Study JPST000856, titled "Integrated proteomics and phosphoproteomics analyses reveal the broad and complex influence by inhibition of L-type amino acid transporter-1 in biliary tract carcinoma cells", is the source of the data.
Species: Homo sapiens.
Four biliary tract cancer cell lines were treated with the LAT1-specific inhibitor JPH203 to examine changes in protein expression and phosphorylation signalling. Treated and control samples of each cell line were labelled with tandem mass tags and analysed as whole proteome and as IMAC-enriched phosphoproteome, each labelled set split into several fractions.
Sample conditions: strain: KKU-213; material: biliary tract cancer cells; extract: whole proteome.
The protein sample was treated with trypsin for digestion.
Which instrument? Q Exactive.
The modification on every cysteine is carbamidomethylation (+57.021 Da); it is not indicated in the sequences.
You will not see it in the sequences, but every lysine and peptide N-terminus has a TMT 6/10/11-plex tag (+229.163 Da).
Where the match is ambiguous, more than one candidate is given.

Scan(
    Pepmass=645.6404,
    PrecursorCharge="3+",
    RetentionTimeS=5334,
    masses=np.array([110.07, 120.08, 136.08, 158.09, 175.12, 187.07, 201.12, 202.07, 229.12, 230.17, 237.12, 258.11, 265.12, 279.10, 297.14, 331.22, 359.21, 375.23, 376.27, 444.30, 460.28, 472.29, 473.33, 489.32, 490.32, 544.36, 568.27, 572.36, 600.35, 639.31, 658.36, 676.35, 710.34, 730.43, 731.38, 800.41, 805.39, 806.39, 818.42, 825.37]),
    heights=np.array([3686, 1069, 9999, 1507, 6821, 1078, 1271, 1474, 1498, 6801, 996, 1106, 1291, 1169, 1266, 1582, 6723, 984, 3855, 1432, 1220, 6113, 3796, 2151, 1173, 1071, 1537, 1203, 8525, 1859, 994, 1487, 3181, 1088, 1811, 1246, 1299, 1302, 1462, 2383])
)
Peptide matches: {"EIQMSEYDAATYER": "99%"}
Chemical formula: C80[13C]4H128N19[15N]O30S
Precursor mass error: +3.3 ppm
Matched intensity: 68%
Backbone bonds with an ion: 9 of 13
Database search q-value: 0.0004
Organism: Homo sapiens
Stretches of unproven order: M4-S5, E6-Y7, T11-E13
Interpreted peaks: Y immonium at 136.08, y1-NH3 at 158.09, y1 at 175.12, int DA at 187.07, intact tag at 230.17, int TY-CO at 237.12, int DAA at 258.11, int TY at 265.12, int YD at 279.10, a1 at 331.22, b1 at 359.21, a2 at 444.30, b2 at 472.29, y4 at 568.27, a3 at 572.36, b3 at 600.35, y5 at 639.31, y6 at 710.34, b5-H2O at 800.41, b5 at 818.42, y7 at 825.37